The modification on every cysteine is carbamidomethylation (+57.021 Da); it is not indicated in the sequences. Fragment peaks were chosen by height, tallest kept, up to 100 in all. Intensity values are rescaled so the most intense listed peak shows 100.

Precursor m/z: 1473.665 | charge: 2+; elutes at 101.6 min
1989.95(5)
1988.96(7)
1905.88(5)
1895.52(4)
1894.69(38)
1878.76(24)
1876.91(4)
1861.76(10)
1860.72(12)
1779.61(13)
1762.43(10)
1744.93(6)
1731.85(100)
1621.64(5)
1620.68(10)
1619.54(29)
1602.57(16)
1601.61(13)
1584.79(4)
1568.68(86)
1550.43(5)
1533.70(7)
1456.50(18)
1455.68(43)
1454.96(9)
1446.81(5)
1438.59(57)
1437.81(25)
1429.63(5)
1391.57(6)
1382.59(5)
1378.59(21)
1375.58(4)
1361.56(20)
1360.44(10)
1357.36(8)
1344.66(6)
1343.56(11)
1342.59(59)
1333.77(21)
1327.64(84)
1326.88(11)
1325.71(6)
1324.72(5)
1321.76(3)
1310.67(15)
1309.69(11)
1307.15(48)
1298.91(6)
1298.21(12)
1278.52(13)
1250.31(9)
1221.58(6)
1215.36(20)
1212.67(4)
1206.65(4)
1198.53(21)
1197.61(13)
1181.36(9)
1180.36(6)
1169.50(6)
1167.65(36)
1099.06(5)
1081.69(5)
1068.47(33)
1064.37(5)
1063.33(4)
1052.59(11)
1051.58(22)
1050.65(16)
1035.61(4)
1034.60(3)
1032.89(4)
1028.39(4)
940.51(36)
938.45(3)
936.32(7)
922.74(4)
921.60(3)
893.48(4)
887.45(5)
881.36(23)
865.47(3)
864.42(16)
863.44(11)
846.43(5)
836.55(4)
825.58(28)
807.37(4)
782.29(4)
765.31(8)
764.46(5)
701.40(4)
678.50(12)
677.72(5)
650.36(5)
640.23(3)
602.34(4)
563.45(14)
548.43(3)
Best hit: YVAGGGYNVGNYYLQCVQDFDSETVK
Conf.: 99%
Next best: -
Calculated monoisotopic mass: 2945.3178 Da
Matched intensity: 79%
Bonds covered: 19 of 25
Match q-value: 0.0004
From protein: Reduced viability upon starvation protein 161 (RVS161, P25343)
Residues: 81-106
Protein's organism: Saccharomyces cerevisiae
Precursor neutral mass: 2945.315 Da
Order not shown by the fragments: Y1-V2, Y7-N8, S22-K26
Interpreted peaks:
| m/z | ion |
|---|---|
| 563.45 | y5 |
| 678.50 | y6 |
| 825.58 | y7 |
| 940.51 | y8 |
| 1068.47 | y9 |
| 1167.65 | y10 |
| 1327.64 | y11 |
| 1455.68 | y12 |
| 1568.68 | y13 |
| 1731.85 | y14 |
| 1894.69 | y15 |
| 1221.58 | y20^2 |
| 1250.31 | y21^2 |
| 1278.52 | y22^2 |
| 1307.15 | y23^2 |
| 1342.59 | y24^2 |
| 782.29 | b8 |
| 881.36 | b9 |
| 938.45 | b10 |
| 1215.36 | b12 |
| 1378.59 | b13 |
| 1619.54 | b15 |
| 1779.61 | b16 |
| 1878.76 | b17 |
| 807.37 | y7-18 |
| 1051.58 | y9-17 |
| 1309.69 | y11-18 |
| 1310.67 | y11-17 |
| 1438.59 | y12-17 |
| 1876.91 | y15-18 |
| 1298.21 | y23-18^2 |
| 1333.77 | y24-18^2 |
| 650.36 | b7-18 |
| 764.46 | b8-18 |
| 765.31 | b8-17 |
| 863.44 | b9-18 |
| 864.42 | b9-17 |
| 1034.60 | b11-18 |
| 1035.61 | b11-17 |
| 1197.61 | b12-18 |
| 1198.53 | b12-17 |
| 1360.44 | b13-18 |
| 1361.56 | b13-17 |
| 1601.61 | b15-18 |
| 1602.57 | b15-17 |
| 1860.72 | b17-18 |
| 1988.96 | b18-18 |
| 640.23 | a7 |
| 865.47 | b9-17 isotope |
| 1456.50 | y12 isotope |
| 1620.68 | b15 isotope |
| 1895.52 | y15 isotope |

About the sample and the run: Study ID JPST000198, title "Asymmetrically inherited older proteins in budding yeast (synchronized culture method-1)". The analysed material came from Saccharomyces cerevisiae. The sample: material: mother cells; treatment: alpha-factor synchronization; time: one cell cycle after G1 release; fraction: fraction 3. The proteins were cleaved with trypsin. What were the spectra measured on? LTQ Orbitrap. The fragment scans are low resolution (about ±0.5 m/z).